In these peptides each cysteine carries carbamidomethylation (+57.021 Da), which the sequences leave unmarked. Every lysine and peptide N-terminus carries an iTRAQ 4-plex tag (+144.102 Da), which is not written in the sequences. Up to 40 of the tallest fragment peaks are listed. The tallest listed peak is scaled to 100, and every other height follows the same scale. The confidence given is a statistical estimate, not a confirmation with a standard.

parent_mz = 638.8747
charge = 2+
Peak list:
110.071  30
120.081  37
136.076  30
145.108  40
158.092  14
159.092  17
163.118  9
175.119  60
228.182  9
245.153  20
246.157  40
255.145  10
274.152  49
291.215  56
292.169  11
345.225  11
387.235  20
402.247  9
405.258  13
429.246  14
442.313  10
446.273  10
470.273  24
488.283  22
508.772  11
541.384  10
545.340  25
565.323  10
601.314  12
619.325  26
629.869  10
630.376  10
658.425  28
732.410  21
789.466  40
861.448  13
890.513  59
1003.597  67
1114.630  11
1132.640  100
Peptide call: ELTMIVTGIR - 99%
Formula: C53[13C]3H101N14[15N]O16S; Error: +0.5 ppm; Share of listed intensity explained: 59%; Bonds covered: 8 of 9; Protein match: Cilia- and flagella-associated protein 206 (Cfap206, Q6PE87); Measured neutral mass: 1275.735 Da
Peak labels: 1003.597 = y9, 175.119 = y1, 890.513 = y8, 274.152 = b1, 789.466 = y7, 145.108 = tag ion, 246.157 = a1, 658.425 = y6, 619.325 = b4, 545.340 = y5, 470.273 = b3-H2O, 488.283 = b3, 732.410 = b5, 387.235 = b2, 158.092 = y1-NH3, 429.246 = y4-NH3, 601.314 = b4-H2O, 345.225 = y3, 446.273 = y4, 630.376 = parent-H2O 2+ isotope, 629.869 = parent-H2O 2+

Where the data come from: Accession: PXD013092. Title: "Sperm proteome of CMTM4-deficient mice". Taxon: Mus musculus. The sample: material: sperm; itraq mix: Cmtm4 knockout and wild type. Peptides were produced with trypsin as the protease. The measurements were made on Q Exactive.